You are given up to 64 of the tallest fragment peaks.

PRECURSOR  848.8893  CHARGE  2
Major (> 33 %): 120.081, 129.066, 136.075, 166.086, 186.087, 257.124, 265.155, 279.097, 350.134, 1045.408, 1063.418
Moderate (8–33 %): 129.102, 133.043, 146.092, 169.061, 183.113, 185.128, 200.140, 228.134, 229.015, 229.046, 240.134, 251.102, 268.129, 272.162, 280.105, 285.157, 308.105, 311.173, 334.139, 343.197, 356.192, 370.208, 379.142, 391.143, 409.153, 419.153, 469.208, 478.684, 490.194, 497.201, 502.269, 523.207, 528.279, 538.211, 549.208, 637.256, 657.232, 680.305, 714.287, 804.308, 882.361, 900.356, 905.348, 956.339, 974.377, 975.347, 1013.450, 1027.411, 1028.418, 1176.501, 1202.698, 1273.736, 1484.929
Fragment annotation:
120.081,immonium F
129.066,int AG
133.043,immonium C(cam)
136.075,immonium Y
166.086,y1+
185.128,int AL
186.087,int GQ
200.140,int QV-CO
228.134,int QV
251.102,a2+
257.124,int AGQ
265.155,y2+
272.162,int SAL
279.097,b2+
285.157,int GQV
308.105,int FC[+57.0215]
334.139,int DAF
343.197,int SALA
350.134,b3+
356.192,int AGQV
370.208,int LAGQ
379.142,int AFC[+57.0215]
391.143,int C[+57.0215]FT-H2O
409.153,int C[+57.0215]FT
469.208,a4+
497.201,b4+
657.232,b5+
804.308,b6+
905.348,b7+
974.377,b8-H2O+
1045.408,b9-H2O+
1063.418,b9+
1176.501,b10+
Candidate peptides:
* YDAFC[+57.0215]FTSALAGQVF - 0.99
Chemical formula: C79H109N17O23S | Theoretical neutral mass: 1695.7603 Da | Error: +2.2 ppm | Bond coverage: 10 of 14 | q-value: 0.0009 | Protein: Hyaluronan and proteoglycan link protein 2 (HAPLN2, Q9GZV7) | Neutral mass: 1695.764 Da | Peptide ends: one end was not made by the enzyme | Order not shown by the fragments: Y1-D2, S8-A9, A11-Q13

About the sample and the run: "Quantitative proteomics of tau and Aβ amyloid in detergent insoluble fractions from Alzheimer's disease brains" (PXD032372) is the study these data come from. The sample was sourced from Homo sapiens. Sample details: material: frontal cortex; clinical group: Alzheimer's disease. Proteins were proteolysed with trypsin. MS/MS on Orbitrap Eclipse, fragmentation by HCD.